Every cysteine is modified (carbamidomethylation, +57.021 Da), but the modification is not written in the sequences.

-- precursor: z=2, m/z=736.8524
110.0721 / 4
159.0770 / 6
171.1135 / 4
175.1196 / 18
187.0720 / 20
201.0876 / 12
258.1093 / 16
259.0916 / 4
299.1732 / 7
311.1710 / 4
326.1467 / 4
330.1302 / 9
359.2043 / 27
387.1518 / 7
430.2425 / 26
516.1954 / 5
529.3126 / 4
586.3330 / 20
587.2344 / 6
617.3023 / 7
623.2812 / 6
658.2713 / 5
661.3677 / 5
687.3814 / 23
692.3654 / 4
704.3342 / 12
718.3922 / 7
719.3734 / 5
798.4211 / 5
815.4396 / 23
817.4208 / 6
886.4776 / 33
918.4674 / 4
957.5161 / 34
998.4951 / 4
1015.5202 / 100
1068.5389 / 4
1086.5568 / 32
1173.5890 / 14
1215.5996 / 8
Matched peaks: y1 +R (175.12) | y3 +PS (359.20) | y4 +A (430.24) | y5 +V (529.31) | y6 +G (586.33) | y7 +T (687.38) | y8 +Q (815.44) | y9 +A (886.48) | y10 +A (957.52) | y11 +E (1086.56) | y12 +E (1215.60) | b2 +DA (187.07) | b3 +A (258.11) | b4 +E (387.15) | b5 +E (516.20) | b6 +A (587.23) | b7 +A (658.27) | y8-17 (798.42) | y11-18 (1068.54) | a2 (159.08) | internal-VA (171.11) | internal-AE (201.09) | internal-EE (259.09) | internal-AEE (330.13)
Candidate: DAAEEAAQTGVAPSR - confident
Modifications: none | Calculated monoisotopic mass: 1471.6903 Da | Share of listed intensity explained: 65% | Protein: histidine kinase (rcsC, A0ABY3YXY5) | Position in protein: 1635-1649 | Organism: Streptomyces rimosus | Neutral mass: 1471.690 Da | Residues the ladder does not order: D1-A2, P13-S14

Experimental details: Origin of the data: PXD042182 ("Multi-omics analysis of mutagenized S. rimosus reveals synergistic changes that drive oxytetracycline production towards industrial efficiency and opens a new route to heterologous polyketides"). The sample was obtained from Streptomyces rimosus subsp. rimosus. Recorded for this sample: material: cells. Cleavage enzyme: trypsin. The mass spectrometer was Q Exactive HF. Note that fragments of known charge are reported as if singly charged.